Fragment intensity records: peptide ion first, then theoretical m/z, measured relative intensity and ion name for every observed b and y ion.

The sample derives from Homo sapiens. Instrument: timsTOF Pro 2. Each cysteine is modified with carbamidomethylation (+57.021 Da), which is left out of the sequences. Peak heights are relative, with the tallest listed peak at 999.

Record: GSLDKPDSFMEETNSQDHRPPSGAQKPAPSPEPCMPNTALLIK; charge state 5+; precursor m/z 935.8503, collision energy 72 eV
357.177 895 b7(2+)
373.172 708 b4
435.276 94 y8(2+)
501.267 395 b5
598.320 999 b6
629.338 437 y11(2+)
713.346 759 b7
742.386 406 y13(2+)
800.378 416 b8
869.545 603 y8
883.880 458 b16(2+)
941.394 458 b17(2+)
947.447 375 b9
1000.586 135 y9
1078.487 333 b10
1160.617 270 y10
1202.622 104 y23(2+)
1207.530 239 b11
1257.669 94 y11
1336.573 728 b12
1386.712 104 y12
1437.620 198 b13
1483.765 94 y13
1638.695 104 b15
1667.849 375 y15

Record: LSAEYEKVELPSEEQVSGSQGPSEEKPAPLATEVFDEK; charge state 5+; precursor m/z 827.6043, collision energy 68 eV
201.123 270 b2
276.155 285 y2
319.163 315 y5(2+)
391.182 475 y3
401.203 230 b4
525.261 250 b9(2+)
538.251 375 y4
564.266 165 b5
574.795 285 y10(2+)
610.314 455 y11(2+)
637.319 370 y5
658.840 390 y12(2+)
693.309 190 b6
722.888 245 y13(2+)
738.367 175 b13(2+)
766.362 255 y6
821.404 275 b7
867.409 320 y7
895.446 295 y16(2+)
920.472 509 b8
938.447 285 y8
943.973 305 y17(2+)
972.483 285 y18(2+)
1049.515 260 b9
1051.531 200 y9
1080.029 290 y20(2+)
1108.540 195 y21(2+)
1148.583 225 y10
1152.056 170 y22(2+)
1162.599 999 b10
1216.577 50 b23(2+)
1219.620 230 y11
1316.673 380 y12
1346.684 165 b12
1444.768 370 y13
1604.769 100 b14
1607.767 45 y30(2+)
1929.926 115 b36(2+)

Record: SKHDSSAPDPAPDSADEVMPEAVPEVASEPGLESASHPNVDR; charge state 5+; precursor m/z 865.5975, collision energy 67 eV
175.119 210 y1
216.134 204 b2
290.146 213 y2
300.659 260 y5(2+)
353.193 241 b3
357.164 103 b7(2+)
369.188 169 y6(2+)
389.214 257 y3
412.704 232 y7(2+)
448.223 200 y8(2+)
463.204 222 b9(2+)
468.220 385 b4
491.739 279 y9(2+)
503.257 188 y4
511.731 304 b10(2+)
547.249 266 b11(2+)
555.252 157 b5
556.260 279 y10(2+)
600.310 761 y5
612.802 172 y11(2+)
641.313 100 y12(2+)
642.284 210 b6
653.289 166 b13(2+)
689.839 983 y13(2+)
696.805 257 b14(2+)
713.321 238 b7
732.323 291 b15(2+)
737.369 182 y6
754.360 232 y14(2+)
789.837 106 b16(2+)
797.876 316 y15(2+)
810.374 153 b8
824.401 166 y7
833.395 272 y16(2+)
854.358 263 b17(2+)
882.929 376 y17(2+)
895.438 197 y8
903.892 999 b18(2+)
925.401 225 b9
947.451 229 y18(2+)
969.413 689 b19(2+)
982.470 348 y9
995.977 250 y19(2+)
1017.939 207 b20(2+)
1045.511 110 y20(2+)
1082.460 213 b21(2+)
1093.491 247 b11
1111.513 213 y10
1117.979 298 b22(2+)
1167.513 132 b23(2+)
1190.544 172 b12
1194.077 94 y23(2+)
1224.597 135 y11
1280.561 28 b25(2+)
1281.618 210 y12
1305.571 113 b13
1378.671 523 y13
1392.603 138 b14
1409.130 191 b28(2+)
1463.640 66 b15
1507.714 194 y14
1567.715 138 y30(2+)
1594.746 132 y15
1665.783 103 y16
1707.709 85 b17
1806.778 60 b18
1937.818 28 b19
1990.947 28 y19

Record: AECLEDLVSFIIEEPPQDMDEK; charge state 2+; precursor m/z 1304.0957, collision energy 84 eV
276.155 679 y2
361.118 833 b3
391.182 692 y3
474.202 743 b4
603.244 640 b5
637.250 884 y5
718.271 781 b6
765.308 320 y6
831.355 640 b7
862.361 794 y7
930.424 589 b8
959.414 999 y8
1017.456 512 b9
1088.456 602 y9
1164.524 384 b10
1217.499 628 y10
1277.608 730 b11
1330.583 538 y11
1390.692 307 b12
1443.667 628 y12
1519.735 295 b13
1590.736 461 y13
1648.777 384 b14
1677.768 115 y14
1776.836 269 y15
1889.920 115 y16

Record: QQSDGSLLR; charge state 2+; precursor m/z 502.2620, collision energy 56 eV
175.119 395 y1
257.124 425 b2
288.203 999 y2
401.287 684 y3
488.319 604 y4
545.341 390 y5
660.367 395 y6
747.400 275 y7
875.458 275 y8

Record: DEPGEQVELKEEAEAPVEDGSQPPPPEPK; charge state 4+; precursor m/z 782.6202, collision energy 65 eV
244.166 505 y2
284.160 613 y5(2+)
342.130 318 b3
373.208 397 y3
381.213 494 y7(2+)
399.151 409 b4
470.261 335 y4
567.314 999 y5
639.304 255 y12(2+)
656.252 307 b6
664.366 534 y6
755.321 153 b7
761.419 914 y7
827.876 244 b15(2+)
837.404 255 y16(2+)
884.363 318 b8
889.478 199 y8
925.936 369 b17(2+)
976.510 193 y9
997.447 221 b9
1148.558 62 y11
1277.601 250 y12
1383.627 244 b12
1442.654 301 b27(2+)
1473.722 244 y14
1654.744 267 b15

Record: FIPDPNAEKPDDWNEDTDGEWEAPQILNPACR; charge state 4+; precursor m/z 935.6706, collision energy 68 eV
175.119 483 y1
261.160 744 b2
335.150 366 y2
406.187 78 y3
503.239 627 y4
534.785 529 y9(2+)
617.282 653 y5
684.335 398 b6
730.366 999 y6
843.451 470 y7
884.415 248 b8
942.408 124 b16(2+)
971.509 464 y8
992.932 144 b17(2+)
1068.562 731 y9
1078.956 457 b19(2+)
1139.599 235 y10
1258.543 294 y21(2+)
1268.642 176 y11
1301.038 411 b22(2+)
1336.557 516 b23(2+)
1454.721 392 y12
1505.654 431 b26(2+)
1640.785 170 y14

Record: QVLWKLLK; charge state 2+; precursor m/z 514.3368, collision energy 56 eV
228.134 241 b2
260.197 999 y2
341.218 222 b3
373.281 894 y3
501.376 710 y4
527.298 171 b4
655.393 133 b5
687.455 964 y5
768.477 133 b6
800.539 342 y6
899.608 124 y7

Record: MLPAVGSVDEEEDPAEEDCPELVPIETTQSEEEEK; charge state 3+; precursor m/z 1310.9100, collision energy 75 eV
276.155 268 y2
342.185 155 b3
405.198 321 y3
413.222 571 b4
512.290 434 b5
534.241 369 y4
569.312 262 b6
605.260 285 y10(2+)
656.344 291 b7
663.283 369 y5
710.328 999 y12(2+)
750.315 351 y6
755.412 380 b8
759.862 428 y13(2+)
870.439 434 b9
878.374 357 y7
929.452 232 y16(2+)
979.421 357 y8
999.482 440 b10
1009.467 345 y17(2+)
1080.469 660 y9
1128.524 119 b11
1131.502 410 y19(2+)
1209.512 333 y10
1257.567 280 b12
1280.068 244 y22(2+)
1372.594 280 b13
1419.649 642 y12
1469.646 137 b14
1518.717 297 y13
1540.684 280 b15
1631.801 196 y14
1669.726 125 b16
1759.754 285 y31(2+)
1760.844 172 y15
1798.769 291 b17
1857.896 137 y16
1913.796 65 b18

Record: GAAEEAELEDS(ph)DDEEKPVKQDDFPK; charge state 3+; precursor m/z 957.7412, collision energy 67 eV
244.166 443 y2
329.146 386 b4
391.234 999 y3
458.188 601 b5
506.261 386 y4
529.225 369 b6
537.285 437 y9(2+)
621.288 284 y5
658.268 579 b7
665.854 522 y11(2+)
749.346 477 y6
771.352 114 b8
787.888 534 y13(2+)
845.402 426 y14(2+)
877.441 346 y7
928.901 142 y15(2+)
976.510 346 y8
986.415 738 y16(2+)
1015.421 238 b10
1061.939 369 b19(2+)
1073.563 386 y9
1107.478 624 y18(2+)
1171.999 272 y19(2+)
1201.658 148 y10
1207.518 443 y20(2+)
1272.039 324 y21(2+)
1336.560 250 y22(2+)
1372.079 199 y23(2+)
1412.474 227 b13
1541.516 51 b14
1856.795 216 y15
1971.822 57 y16